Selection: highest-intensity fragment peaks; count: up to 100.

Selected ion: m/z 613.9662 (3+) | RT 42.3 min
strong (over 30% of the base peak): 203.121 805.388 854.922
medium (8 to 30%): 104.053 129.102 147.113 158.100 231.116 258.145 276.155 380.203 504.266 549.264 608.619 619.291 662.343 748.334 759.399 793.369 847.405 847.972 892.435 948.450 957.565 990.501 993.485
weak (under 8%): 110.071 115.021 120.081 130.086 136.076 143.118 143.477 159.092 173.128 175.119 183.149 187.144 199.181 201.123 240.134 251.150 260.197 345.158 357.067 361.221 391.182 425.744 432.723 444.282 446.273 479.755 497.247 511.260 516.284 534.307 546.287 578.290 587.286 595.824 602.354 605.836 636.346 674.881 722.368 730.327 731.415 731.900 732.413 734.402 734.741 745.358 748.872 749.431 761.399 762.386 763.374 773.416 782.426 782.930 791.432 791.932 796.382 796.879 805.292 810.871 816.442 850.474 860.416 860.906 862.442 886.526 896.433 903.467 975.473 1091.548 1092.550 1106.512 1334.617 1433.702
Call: MVNYREVTVEDLDEK, very strong
Protein match: Chromosome condensation protein dpy-27 (dpy-27, P48996)
Protein positions: 857-871
Observed mass: 1838.877 Da
Order not shown by the fragments: Y4-E6
Ions assigned:
ion	m/z
y1	147.113
y2	276.155
y3	391.182
y4	504.266
y5	619.291
y6	748.334
y7	847.405
y8	948.450
y13 2+	805.388
y14 2+	854.922
b2	231.116
b3	345.158
b6	793.369
b7	892.435
b8	993.485
b8 2+	497.247
b9	1092.550
y1-H2O	129.102
y1-NH3	130.086
y2-H2O	258.145
y6-H2O	730.327
y13-H2O 2+	796.382
y13-NH3 2+	796.879
b8-H2O	975.473
a2	203.121
internal VT-CO	173.128
internal VT	201.123
immonium M	104.053
immonium Y	136.076

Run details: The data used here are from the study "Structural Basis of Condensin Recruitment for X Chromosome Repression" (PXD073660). The sample was prepared from Caenorhabditis elegans. Sample conditions: treatment: BS3 cross-linking; dose: 0.5 mM BS3; extract: in-gel trypsin digest of cross-linked bands. The protein sample was treated with trypsin for digestion. Instrument of acquisition: Orbitrap Ascend.